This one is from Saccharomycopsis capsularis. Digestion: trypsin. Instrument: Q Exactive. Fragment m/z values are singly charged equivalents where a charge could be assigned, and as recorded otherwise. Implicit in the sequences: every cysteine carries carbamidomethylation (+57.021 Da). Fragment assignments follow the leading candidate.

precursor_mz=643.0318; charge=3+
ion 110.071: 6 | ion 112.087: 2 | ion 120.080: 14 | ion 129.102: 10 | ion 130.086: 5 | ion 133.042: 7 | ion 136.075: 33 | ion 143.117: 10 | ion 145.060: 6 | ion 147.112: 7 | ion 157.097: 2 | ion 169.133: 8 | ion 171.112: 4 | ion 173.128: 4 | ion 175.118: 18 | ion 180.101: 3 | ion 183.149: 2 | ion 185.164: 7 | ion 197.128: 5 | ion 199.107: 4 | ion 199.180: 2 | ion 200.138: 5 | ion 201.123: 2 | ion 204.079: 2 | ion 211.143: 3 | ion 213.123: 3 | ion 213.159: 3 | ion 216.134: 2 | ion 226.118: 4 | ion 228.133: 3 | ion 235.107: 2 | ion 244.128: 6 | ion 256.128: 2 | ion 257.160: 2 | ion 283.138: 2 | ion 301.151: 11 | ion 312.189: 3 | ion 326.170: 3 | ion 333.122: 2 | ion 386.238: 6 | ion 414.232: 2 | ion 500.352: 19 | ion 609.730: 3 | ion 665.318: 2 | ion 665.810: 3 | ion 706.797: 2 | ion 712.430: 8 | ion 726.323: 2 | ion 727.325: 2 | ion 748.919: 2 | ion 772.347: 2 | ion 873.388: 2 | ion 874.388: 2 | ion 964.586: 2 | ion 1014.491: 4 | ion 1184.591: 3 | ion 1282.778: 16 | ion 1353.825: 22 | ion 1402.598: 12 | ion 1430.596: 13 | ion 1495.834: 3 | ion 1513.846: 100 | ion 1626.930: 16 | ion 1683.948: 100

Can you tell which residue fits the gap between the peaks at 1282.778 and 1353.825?
That is a gap of 71.047, so it matches alanine (A) (residue mass 71.037).

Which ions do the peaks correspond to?
175.118: y1+ +R, 500.352: y4+ +LLV, 712.430: y6+ +PD, 1282.778: y11+, 1353.825: y12+ +A, 1513.846: y13+ +C, 1626.930: y14+ +I, 1683.948: y15+ +G, 145.060: b2+ +SG, 244.128: b3+ +V, 301.151: b4+ +G, 414.232: b5+ +I, 257.160: y2-NH3+, 964.586: y8-NH3+, 1495.834: y13-H2O+, 748.919: y13-NH3++, 226.118: b3-H2O+, 283.138: b4-H2O+, 216.134: a3+, 386.238: a5+, 129.102: int GV-CO, 143.117: int GI-CO, 157.097: int GV, 171.112: int GI, 173.128: int TV-CO, 185.164: int VL-CO, 201.123: int TV, 213.159: int VL, 326.170: int PDL, 333.122: int CAT, 112.087: imm R-NH3, 133.042: imm C(cam)

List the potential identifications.
SGVGICATTVLRPDLLVR
Assignment confidence: high

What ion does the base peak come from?
The ion y15+ gives the peak at m/z 1683.948; it corresponds to the last 15 residues (GICATTVLRPDLLVR), charge 1+.

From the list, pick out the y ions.
y1, y4, y6, y11, y12, y13, y14 and y15.

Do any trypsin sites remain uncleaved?
No missed sites.

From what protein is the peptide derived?
V-type proton ATPase proteolipid subunit (DASC09_049350, A0AAV5QTQ0, Saccharomycopsis crataegensis), residues 35 to 52.